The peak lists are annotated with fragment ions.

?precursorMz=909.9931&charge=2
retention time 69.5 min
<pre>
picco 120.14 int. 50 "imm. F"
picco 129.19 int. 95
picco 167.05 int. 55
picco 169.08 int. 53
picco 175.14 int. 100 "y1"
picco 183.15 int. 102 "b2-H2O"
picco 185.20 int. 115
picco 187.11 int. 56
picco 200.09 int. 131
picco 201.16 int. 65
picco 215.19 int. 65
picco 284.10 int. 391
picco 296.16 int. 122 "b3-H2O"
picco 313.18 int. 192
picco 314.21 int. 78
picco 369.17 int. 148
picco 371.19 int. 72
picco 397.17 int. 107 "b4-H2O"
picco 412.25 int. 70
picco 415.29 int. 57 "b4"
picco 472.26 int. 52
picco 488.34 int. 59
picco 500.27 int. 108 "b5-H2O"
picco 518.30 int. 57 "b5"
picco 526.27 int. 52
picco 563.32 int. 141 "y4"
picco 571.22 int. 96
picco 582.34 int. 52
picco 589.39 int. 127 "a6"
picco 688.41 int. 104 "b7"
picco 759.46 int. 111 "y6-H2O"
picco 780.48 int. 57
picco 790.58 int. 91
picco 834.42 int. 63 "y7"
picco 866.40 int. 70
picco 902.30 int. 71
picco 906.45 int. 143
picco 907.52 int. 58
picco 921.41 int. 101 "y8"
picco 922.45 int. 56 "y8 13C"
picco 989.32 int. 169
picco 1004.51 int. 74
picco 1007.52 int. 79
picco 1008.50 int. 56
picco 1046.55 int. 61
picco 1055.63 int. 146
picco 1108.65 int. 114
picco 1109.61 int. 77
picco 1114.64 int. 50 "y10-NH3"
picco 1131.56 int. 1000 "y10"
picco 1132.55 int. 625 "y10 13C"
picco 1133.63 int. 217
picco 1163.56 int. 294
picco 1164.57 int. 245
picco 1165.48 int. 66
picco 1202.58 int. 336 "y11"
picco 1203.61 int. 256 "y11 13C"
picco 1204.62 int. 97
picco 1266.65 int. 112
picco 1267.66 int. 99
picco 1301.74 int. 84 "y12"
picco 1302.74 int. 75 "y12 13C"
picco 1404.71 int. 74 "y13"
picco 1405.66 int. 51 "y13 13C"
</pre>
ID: VTLTCVAPLSGVDFQLR
Match confidence: 99%
PTMs: none
Formula: C81H135N21O24S
Theoretical neutral mass: 1817.9710 Da
Precursor mass error: +0.4 ppm
Explained intensity: 48%
Bonds covered: 8 of 16
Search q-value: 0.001
Protein: Alpha-1B-glycoprotein (A1BG, P04217)
Position in protein: 228-244
Protein's organism: Homo sapiens
Measured neutral mass: 1817.972 Da
Order not fixed by the main ion series: V1-T4, P8-L9, G11-D13, F14-L16

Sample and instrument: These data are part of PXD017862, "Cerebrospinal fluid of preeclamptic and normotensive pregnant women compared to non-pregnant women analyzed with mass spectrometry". Organism(s): Homo sapiens. Experimental condition: material: cerebrospinal fluid. Cleavage enzyme: trypsin. Recorded with HCD fragmentation (instrument: Orbitrap Fusion Lumos). The fragment scans are low resolution (about ±0.5 m/z).